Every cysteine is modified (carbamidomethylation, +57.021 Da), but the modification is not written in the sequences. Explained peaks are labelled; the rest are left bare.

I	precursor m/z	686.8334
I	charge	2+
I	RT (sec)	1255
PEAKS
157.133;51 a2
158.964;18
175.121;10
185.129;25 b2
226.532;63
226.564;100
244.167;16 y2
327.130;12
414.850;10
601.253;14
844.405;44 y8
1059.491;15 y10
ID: AIENTPTADDTPK
Reliability: probable
Modified residues: none
Molecular formula: C57H93N15O24
Precursor error: +0.3 ppm
Explained intensity: 40%
Cleavages seen: 4 of 12
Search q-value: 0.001
Protein: Peptidyl-prolyl cis-trans isomerase D (FOMPIDRAFT_161848, S8EJ09)
Order taken from the database: A1-I2, N4-T5, P6-T11, P12-K13

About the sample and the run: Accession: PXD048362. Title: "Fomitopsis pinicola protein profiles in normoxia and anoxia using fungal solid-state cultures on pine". Sample from Fomitopsis pinicola. Cleavage enzyme: trypsin. The instrument was Orbitrap Exploris 480.